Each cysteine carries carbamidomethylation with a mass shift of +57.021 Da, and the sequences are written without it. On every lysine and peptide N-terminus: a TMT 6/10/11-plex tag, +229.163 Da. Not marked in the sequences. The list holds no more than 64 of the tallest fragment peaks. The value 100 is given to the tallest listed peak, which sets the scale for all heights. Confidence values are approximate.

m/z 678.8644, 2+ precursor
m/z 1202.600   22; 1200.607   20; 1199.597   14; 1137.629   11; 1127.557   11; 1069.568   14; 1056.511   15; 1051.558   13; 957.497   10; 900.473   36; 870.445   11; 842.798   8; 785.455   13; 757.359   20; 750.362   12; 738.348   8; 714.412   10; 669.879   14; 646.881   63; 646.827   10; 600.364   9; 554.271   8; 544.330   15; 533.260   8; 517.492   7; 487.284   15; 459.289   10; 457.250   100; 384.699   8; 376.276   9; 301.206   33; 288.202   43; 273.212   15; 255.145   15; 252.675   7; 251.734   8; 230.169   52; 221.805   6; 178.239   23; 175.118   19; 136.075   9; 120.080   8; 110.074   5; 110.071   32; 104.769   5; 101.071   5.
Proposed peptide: AWLGGAN(+0.98)GQPR (prob. 0.99)
Modified residues: deamidation on N7 | Calculated mass: 1355.7149 Da | Precursor error: -0.5 ppm | Intensity explained: 48% | Bond coverage: 8 of 10 | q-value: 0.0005 | Protein match: Coronin (LOC101093982, A0ABI7WHQ9) | Location: 841-851 | Taxon: Felis catus | Residues the ladder does not order: Q9-P10
Peak labels:
ion	m/z
y1	175.118
y4	457.250
y8	757.359
y9	870.445
y10	1056.511
b1	301.206
b2	487.284
b3	600.364
b5	714.412
b6	785.455
b7	900.473
b8	957.497
y2-NH3	255.145
a1	273.212
a2	459.289
imm Q	101.071
intact tag	230.169

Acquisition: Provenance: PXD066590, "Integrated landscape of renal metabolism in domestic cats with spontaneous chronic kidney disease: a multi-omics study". The biological material was derived from Felis catus. The sample: material: kidney cortex. Peptides were produced with trypsin as the protease. Mass spectrometer: Orbitrap Fusion Lumos.